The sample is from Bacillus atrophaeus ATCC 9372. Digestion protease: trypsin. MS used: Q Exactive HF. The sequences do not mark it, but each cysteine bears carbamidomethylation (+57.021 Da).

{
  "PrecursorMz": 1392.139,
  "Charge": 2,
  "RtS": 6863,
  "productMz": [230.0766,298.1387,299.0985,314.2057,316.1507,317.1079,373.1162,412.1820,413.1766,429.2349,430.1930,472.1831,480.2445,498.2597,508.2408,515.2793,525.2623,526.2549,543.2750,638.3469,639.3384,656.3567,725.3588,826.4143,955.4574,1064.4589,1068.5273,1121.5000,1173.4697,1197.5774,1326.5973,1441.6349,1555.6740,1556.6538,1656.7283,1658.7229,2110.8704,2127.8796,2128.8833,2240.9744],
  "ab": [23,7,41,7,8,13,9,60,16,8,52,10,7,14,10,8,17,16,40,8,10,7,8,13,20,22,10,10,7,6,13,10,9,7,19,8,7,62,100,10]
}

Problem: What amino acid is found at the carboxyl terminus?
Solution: Lysine (K)

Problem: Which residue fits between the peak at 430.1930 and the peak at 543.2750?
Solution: They sit 113.0820 apart, and that matches leucine or isoleucine (L/I) (residue mass 113.0841).

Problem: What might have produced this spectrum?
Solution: NDSIILPCDVTNDEEIETCFASIK
Assignment confidence: secure

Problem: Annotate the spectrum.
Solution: 230.0766 -> b2, 298.1387 -> internal DSI-H2O, 299.0985 -> b3-H2O, 314.2057 -> internal SII, 316.1507 -> internal DSI, 317.1079 -> b3, 373.1162 -> internal PCD, 412.1820 -> b4-H2O, 429.2349 -> internal DSII, 430.1930 -> b4, 472.1831 -> internal PCDV, 515.2793 -> a5, 525.2623 -> b5-H2O, 526.2549 -> b5-NH3, 543.2750 -> b5, 638.3469 -> b6-H2O, 639.3384 -> b6-NH3, 656.3567 -> b6, 725.3588 -> y6, 826.4143 -> y7, 955.4574 -> y8, 1064.4589 -> y18²⁺, 1068.5273 -> y9, 1197.5774 -> y10, 1326.5973 -> y23-NH3²⁺, 1441.6349 -> y12, 1555.6740 -> y13, 1656.7283 -> y14, 2110.8704 -> y18-NH3, 2127.8796 -> y18, 2128.8833 -> y18 M+1, 2240.9744 -> y19

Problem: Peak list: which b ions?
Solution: b2, b3, b4, b5 and b6.